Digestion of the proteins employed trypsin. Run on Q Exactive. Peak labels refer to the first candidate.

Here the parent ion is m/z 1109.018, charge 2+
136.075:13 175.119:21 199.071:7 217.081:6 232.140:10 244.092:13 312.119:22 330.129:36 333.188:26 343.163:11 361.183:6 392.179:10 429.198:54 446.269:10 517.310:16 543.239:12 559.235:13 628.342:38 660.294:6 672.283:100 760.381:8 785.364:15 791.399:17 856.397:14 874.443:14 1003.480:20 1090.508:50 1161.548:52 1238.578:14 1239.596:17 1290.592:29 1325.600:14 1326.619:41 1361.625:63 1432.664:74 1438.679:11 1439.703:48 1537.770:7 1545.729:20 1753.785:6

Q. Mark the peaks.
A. 175.119 y1 +R; 232.140 y2 +G; 333.188 y3 +T; 446.269 y4 +I; 517.310 y5 +A; 874.443 y8 +NNE; 1003.480 y9 +E; 1090.508 y10 +S; 1161.548 y11 +A; 1290.592 y12 +E; 1361.625 y13 +A; 1432.664 y14 +A; 330.129 b3 +[Acetyl]-ASE; 429.198 b4 +V; 543.239 b5 +N; 672.283 b6 +E; 785.364 b7 +I; 856.397 b8 +A; 628.342 y6-H2O; 312.119 b3-H2O; 199.071 internal SE-H2O; 217.081 internal SE; 244.092 internal NE; 343.163 internal EVN

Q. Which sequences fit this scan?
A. [Acetyl]-ASEVNEIAAEASENNEAITGR, confident
Probably co-isolated: DLYANTVLSGGTTMYPGIADR (2+), giving 361.183 y3; 392.179 b3; 791.399 y7; 1238.578 y12; 1537.770 y15